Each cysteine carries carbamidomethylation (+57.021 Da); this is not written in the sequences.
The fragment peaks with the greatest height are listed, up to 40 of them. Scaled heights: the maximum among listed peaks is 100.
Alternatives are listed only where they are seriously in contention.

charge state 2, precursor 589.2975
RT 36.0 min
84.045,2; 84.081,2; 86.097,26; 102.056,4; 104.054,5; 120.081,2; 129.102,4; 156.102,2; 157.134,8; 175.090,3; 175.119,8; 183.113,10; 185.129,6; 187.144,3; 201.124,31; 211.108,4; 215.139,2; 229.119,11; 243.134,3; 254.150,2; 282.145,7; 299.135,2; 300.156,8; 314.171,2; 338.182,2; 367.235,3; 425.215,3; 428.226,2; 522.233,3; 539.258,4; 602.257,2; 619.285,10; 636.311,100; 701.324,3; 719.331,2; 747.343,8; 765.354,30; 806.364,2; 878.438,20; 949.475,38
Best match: EVALEPNSYR 99%
Modifications: none | Molecular formula: C51H80N14O18 | Mass error: +2.5 ppm | Share of listed intensity explained: 88% | Bond coverage: 8 of 9 | Precursor neutral mass: 1176.580 Da | Residues the ladder does not order: E1-V2
Fragment ions:
84.045,2 imm(E-H2O); 84.081,2 ?; 86.097,26 imm(L/I); 102.056,4 a1; 104.054,5 ?; 120.081,2 ?; 129.102,4 ?; 156.102,2 ?; 157.134,8 int AL-CO; 175.090,3 ?; 175.119,8 y1; 183.113,10 ?; 185.129,6 int AL; 187.144,3 ?; 201.124,31 a2; 211.108,4 b2-H2O; 215.139,2 int LE-CO; 229.119,11 b2; 243.134,3 int LE; 254.150,2 ?; 282.145,7 b3-H2O; 299.135,2 int PNS; 300.156,8 b3; 314.171,2 int ALE; 338.182,2 y2; 367.235,3 ?; 425.215,3 y3; 428.226,2 ?; 522.233,3 y4-NH3; 539.258,4 y4; 602.257,2 ?; 619.285,10 y5-NH3; 636.311,100 y5; 701.324,3 ?; 719.331,2 ?; 747.343,8 y6-H2O; 765.354,30 y6; 806.364,2 ?; 878.438,20 y7; 949.475,38 y8

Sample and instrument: Experimental condition: organism: Treponema phagedenis; material: cell pellet. The enzyme used for digestion was trypsin. The spectra were recorded on Q Exactive.